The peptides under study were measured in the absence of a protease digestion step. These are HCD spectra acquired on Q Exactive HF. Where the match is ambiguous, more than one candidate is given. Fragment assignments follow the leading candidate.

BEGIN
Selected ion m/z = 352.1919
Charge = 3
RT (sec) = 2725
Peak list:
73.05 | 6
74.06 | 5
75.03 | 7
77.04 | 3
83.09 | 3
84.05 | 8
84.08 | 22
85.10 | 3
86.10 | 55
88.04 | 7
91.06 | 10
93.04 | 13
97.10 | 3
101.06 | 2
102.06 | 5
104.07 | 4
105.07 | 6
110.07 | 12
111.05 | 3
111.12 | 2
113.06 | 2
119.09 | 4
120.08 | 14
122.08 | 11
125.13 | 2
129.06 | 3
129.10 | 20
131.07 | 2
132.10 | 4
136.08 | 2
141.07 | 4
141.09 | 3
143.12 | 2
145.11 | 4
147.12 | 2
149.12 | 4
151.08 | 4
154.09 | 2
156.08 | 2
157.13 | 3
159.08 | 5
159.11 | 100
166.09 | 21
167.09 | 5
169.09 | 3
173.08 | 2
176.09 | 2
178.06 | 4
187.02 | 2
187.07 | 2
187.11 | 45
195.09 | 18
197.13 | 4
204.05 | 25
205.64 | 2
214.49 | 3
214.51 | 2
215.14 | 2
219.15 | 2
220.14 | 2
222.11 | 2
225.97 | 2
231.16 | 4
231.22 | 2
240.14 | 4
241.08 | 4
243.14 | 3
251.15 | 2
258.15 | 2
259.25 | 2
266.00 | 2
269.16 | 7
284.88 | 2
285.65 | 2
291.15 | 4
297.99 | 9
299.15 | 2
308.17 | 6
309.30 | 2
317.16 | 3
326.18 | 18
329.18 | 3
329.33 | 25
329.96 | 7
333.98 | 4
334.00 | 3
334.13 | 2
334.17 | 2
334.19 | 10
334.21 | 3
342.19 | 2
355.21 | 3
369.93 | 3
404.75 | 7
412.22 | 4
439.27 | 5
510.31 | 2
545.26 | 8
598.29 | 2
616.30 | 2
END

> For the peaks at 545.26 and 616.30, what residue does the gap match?
Observed 71.04, residue mass 71.04, matched to alanine (A).

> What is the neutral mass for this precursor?
Mass (neutral) 1053.554 Da, computed as (m/z − 1.00728) × 3.

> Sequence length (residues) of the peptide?
10 residues in total.

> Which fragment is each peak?
132.10 [y1]; 269.16 [y2]; 326.18 [y3]; 439.27 [y4]; 220.14 [y4++]; 510.31 [y5]; 258.15 [b2]; 329.18 [b3]; 545.26 [b5]; 616.30 [b6]; 251.15 [y2-H2O]; 308.17 [y3-H2O]; 240.14 [b2-H2O]; 412.22 [b4-H2O]; 598.29 [b6-H2O]; 74.06 [immonium T]; 84.05 [immonium E-H2O]; 84.08 [immonium K-NH3]; 86.10 [immonium L/I]; 88.04 [immonium D]; 102.06 [immonium E]; 110.07 [immonium H]

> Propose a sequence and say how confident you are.
KEATDAIGHL (99%)

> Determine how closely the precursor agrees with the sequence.
The theoretical m/z is 352.1891, which gives an error of +7.9 ppm.